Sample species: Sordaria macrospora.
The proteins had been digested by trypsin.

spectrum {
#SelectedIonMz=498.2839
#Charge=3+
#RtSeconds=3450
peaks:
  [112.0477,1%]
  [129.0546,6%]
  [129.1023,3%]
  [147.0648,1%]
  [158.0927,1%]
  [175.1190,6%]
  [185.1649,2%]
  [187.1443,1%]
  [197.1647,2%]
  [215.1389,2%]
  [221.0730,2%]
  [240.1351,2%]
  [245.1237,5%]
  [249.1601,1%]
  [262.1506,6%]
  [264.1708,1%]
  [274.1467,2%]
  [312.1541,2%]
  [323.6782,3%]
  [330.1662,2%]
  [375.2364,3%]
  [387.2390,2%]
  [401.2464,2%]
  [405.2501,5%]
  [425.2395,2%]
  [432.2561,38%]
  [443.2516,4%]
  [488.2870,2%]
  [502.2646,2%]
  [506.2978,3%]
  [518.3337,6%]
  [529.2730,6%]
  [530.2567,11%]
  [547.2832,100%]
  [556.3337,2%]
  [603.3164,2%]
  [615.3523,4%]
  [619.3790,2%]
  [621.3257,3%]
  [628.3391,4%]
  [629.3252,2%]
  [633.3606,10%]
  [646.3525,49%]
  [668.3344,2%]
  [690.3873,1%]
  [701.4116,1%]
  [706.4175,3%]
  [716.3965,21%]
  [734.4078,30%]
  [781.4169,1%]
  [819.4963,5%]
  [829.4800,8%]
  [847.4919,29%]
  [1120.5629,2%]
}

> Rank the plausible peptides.
1. KYILDTLVN(+0.98)GLSR (99%)

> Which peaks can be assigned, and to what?
175.1190,y1
262.1506,y2
375.2364,y3
432.2561,y4
547.2832,y5
274.1467,y5++
646.3525,y6
323.6782,y6++
405.2501,b3
518.3337,b4
633.3606,b5
734.4078,b6
847.4919,b7
158.0927,y1-NH3
245.1237,y2-NH3
529.2730,y5-H2O
530.2567,y5-NH3
628.3391,y6-H2O
629.3252,y6-NH3
387.2390,b3-H2O
615.3523,b5-H2O
716.3965,b6-H2O
829.4800,b7-H2O
264.1708,a2
706.4175,a6
819.4963,a7
187.1443,internal TL-CO
215.1389,internal TL
312.1541,internal LDT-H2O
330.1662,internal LDT
443.2516,internal ILDT

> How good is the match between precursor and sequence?
The m/z calculates to 498.2838, so the error is +0.1 ppm.

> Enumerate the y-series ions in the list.
y1, y2, y3, y4, y5 and y6.

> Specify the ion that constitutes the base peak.
m/z 547.2832 = y5; the last 5 residues (NGLSR), charge 1+.

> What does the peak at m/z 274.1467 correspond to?
The peak at m/z 274.1467 is y5++: the last 5 residues (NGLSR), charge 2+.